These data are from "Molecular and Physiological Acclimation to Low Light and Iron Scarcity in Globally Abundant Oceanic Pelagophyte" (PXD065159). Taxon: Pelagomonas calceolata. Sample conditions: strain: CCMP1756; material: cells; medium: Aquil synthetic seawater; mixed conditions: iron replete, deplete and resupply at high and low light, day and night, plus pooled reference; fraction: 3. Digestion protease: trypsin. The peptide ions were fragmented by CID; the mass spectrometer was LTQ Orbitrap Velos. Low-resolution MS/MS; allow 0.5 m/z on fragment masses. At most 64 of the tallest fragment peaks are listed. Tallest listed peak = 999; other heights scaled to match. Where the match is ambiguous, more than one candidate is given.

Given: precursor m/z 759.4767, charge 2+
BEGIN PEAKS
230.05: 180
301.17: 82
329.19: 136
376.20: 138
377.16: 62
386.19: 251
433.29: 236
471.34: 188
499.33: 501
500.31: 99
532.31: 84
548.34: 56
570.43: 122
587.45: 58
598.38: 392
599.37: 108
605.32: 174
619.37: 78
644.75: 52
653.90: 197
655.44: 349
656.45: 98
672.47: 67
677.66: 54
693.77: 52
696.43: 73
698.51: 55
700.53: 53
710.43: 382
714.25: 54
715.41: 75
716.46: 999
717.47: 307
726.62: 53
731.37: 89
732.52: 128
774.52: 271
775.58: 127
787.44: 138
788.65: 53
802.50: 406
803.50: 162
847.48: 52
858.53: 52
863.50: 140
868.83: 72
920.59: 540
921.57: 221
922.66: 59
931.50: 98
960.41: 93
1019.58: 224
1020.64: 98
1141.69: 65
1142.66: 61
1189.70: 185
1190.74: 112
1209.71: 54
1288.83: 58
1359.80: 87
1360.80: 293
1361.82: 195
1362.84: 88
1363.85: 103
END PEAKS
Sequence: [TMT6plex]-VGLVGFPSVGK[TMT6plex]
Match probability: 99%
Modifications: a TMT 6/10/11-plex tag on the N-terminus and a TMT 6/10/11-plex tag on K11 | Formula: C66[13C]8H122N14[15N]2O17 | Precursor error: +0.4 ppm | Cleavages seen: 10 of 10 | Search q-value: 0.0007 | From protein: OBG-type G domain-containing protein (PCAL00307_LOCUS9969, A0A7S4E783) | Residues: 68-78 | Taxon: Pelagomonas calceolata | Residues the ladder does not order: none
Peak identities: 716.46 y5, 920.59 y7, 499.33 b3, 802.50 b6, 598.38 b4, 655.44 b5, 717.47 y5 13C, 774.52 a6, 386.19 b2, 433.29 y2, 1019.58 y8, 921.57 y7 13C, 471.34 a3, 1189.70 y10, 803.50 b6 13C, 863.50 y6, 376.20 y1, 329.19 b1, 570.43 a4, 1190.74 y10 13C, 599.37 b4 13C, 500.31 b3 13C, 656.45 b5 13C, 1020.64 y8 13C, 532.31 y3, 301.17 a1, 619.37 y4, 1142.66 b10, 698.51 y5-H2O